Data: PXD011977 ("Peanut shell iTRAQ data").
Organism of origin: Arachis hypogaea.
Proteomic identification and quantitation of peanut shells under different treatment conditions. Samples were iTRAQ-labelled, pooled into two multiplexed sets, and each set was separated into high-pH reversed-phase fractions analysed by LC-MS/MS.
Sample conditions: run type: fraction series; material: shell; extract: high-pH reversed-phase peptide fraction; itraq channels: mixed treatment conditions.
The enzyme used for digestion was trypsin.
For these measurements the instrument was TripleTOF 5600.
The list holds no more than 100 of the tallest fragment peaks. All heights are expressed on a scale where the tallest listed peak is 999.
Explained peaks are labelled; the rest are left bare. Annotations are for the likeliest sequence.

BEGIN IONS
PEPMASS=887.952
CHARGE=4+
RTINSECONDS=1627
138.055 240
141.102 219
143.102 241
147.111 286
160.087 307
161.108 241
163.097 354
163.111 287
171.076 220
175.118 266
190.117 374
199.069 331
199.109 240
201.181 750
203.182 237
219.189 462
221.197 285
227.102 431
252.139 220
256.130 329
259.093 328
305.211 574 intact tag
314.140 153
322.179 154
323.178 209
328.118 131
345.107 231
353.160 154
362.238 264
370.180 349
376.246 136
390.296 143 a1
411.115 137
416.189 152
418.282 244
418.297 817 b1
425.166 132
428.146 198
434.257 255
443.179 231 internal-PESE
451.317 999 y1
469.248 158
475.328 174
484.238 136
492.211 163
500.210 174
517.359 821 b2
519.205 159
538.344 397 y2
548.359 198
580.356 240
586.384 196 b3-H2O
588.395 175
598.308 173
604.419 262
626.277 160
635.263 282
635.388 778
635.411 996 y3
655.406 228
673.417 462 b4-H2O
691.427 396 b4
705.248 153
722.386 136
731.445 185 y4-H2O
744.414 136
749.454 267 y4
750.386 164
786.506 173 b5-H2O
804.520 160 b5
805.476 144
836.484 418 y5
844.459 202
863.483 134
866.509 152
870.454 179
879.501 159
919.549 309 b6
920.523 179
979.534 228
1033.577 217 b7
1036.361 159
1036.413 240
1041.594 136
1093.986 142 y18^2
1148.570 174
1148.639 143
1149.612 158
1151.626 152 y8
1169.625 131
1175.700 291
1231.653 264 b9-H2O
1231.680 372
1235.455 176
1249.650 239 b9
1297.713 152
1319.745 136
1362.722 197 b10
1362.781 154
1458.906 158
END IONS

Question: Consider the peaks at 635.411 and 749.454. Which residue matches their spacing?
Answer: Gap of 114.043 observed, consistent with residue mass 114.043 for asparagine (N).

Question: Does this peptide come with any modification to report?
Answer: Yes, this peptide has an iTRAQ 8-plex tag on the N-terminus and an iTRAQ 8-plex tag on K28.

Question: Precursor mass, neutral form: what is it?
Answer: 3547.779 Da, found by subtracting 1.00728 from the m/z and multiplying the difference by 4.

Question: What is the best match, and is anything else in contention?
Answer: [iTRAQ8plex]-LVSSIDNDTIPESEGYGSNDESVSNPSK[iTRAQ8plex], confident

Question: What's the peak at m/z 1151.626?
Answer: The m/z 1151.626 peak is y8, meaning the last 8 residues (ESVSNPSK), charge 1+.